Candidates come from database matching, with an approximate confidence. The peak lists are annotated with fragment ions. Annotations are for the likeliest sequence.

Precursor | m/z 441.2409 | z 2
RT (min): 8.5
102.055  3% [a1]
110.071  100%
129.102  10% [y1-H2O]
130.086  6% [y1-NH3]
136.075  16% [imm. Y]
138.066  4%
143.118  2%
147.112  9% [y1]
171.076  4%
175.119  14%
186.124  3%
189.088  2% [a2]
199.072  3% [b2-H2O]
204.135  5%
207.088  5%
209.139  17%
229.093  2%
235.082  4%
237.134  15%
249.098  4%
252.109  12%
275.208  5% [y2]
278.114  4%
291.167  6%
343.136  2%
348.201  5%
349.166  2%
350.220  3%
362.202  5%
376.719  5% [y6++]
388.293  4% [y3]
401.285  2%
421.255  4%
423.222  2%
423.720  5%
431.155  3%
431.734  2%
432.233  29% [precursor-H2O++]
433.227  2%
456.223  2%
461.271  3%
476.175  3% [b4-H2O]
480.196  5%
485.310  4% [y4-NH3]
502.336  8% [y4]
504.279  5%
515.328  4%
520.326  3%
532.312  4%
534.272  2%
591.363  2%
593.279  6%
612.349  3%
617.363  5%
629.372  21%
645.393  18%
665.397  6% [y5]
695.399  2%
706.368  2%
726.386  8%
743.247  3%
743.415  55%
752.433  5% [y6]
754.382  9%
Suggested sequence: ESYNLKK
Match probability: 99%
Modifications: none
Calculated mass: 880.4654 Da
Matched intensity: 23%
Bond coverage: 6 of 6
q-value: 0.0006
Source protein: Ribosome hibernation promoting factor (Amuc_0999, B2UQU2)
Location: 143-149
Protein's organism: Akkermansia muciniphila

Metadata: Derived from Akkermansia muciniphila ATCC BAA-835. Experimental condition: strain: MucT (ATCC BAA-835); material: cells; medium: basal medium; treatment: vehicle control; time: 12 h. Digest: trypsin. The fragmentation method was HCD, and the measurements were made on Orbitrap Exploris 480.